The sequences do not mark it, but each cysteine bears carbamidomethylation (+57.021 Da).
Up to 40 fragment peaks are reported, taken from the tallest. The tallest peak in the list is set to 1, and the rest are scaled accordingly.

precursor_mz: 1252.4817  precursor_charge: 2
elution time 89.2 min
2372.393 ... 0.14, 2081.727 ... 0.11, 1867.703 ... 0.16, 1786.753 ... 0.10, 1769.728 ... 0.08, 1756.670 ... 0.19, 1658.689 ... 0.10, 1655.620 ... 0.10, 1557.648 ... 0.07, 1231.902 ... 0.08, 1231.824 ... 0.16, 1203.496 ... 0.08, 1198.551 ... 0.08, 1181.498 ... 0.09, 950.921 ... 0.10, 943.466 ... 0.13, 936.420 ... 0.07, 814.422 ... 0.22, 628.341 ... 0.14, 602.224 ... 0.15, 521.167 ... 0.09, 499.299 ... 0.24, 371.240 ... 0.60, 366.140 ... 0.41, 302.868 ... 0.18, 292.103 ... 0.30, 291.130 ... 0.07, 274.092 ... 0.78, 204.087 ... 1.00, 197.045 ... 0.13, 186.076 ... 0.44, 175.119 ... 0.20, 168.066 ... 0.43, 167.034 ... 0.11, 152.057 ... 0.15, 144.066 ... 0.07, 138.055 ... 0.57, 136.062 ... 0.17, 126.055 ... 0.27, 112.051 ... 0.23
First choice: SADCSVQTDDEDS(ph)AEWEQPVR [firm, 99%]
Modified residues: phosphorylation on S13 | Precursor error: +0.2 ppm | Intensity explained: 31% | Backbone bonds with an ion: 10 of 20 | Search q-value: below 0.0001 | Protein: Protein bassoon (BSN, Q9UPA5) | Position in protein: 2607-2627 | Organism: Homo sapiens | Precursor neutral mass: 2502.949 Da
Fragment ions: {"175.119": "y_1", "371.240": "y_3", "499.299": "y_4", "521.167": "b_5", "602.224": "b_6-H2O", "628.341": "y_5", "814.422": "y_6", "943.466": "y_7", "1181.498": "y_9", "1198.551": "y_10-H3PO4", "1203.496": "precursor-H3PO4²⁺", "1557.648": "y_13-H3PO4", "1655.620": "y_13", "1658.689": "y_14-H3PO4", "1756.670": "y_14", "1786.753": "y_15-H3PO4", "1867.703": "y_15-NH3"}

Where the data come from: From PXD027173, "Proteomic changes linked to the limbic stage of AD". Sample from Homo sapiens. Sample conditions: material: brain tissue, entorhinal cortex; clinical group: Alzheimer's disease (Braak stage III-IV); extract: Fe(III)-IMAC phosphopeptide enrichment. Proteolysis: trypsin. Mass spectrometer Q Exactive HF, fragmentation HCD.